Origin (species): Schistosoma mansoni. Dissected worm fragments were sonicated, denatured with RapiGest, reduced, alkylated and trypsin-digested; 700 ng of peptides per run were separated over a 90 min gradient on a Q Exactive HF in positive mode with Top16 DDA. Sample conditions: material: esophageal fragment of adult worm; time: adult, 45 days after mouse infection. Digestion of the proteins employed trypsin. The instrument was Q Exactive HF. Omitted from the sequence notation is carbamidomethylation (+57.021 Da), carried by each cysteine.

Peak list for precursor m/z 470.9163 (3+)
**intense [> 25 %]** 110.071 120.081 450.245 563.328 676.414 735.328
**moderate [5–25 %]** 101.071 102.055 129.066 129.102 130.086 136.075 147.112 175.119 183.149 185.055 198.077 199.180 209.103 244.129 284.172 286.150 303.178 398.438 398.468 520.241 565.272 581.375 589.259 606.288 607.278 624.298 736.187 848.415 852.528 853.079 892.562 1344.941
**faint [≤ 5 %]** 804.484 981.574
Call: KDFESQLLFQR (confident, 99%)
Modifications: none | Formula: C64H99N17O19 | Calculated monoisotopic mass: 1409.7303 Da | Error: -2.3 ppm | Intensity explained: 63% | Backbone bonds with an ion: 8 of 10 | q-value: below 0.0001 | Taxon: Schistosoma mansoni | Stretches of unproven order: K1-D2, F3-E4
Annotated peaks:
101.07	Q immonium
102.06	E immonium
120.08	F immonium
175.12	y(1)+
244.13	b(2)+
286.15	y(2)-NH3+
303.18	y(2)+
450.25	y(3)+
520.24	b(4)+
563.33	y(4)+
589.26	b(5)-H2O+
607.28	b(5)+
676.41	y(5)+
735.33	b(6)+
804.48	y(6)+
848.42	b(7)+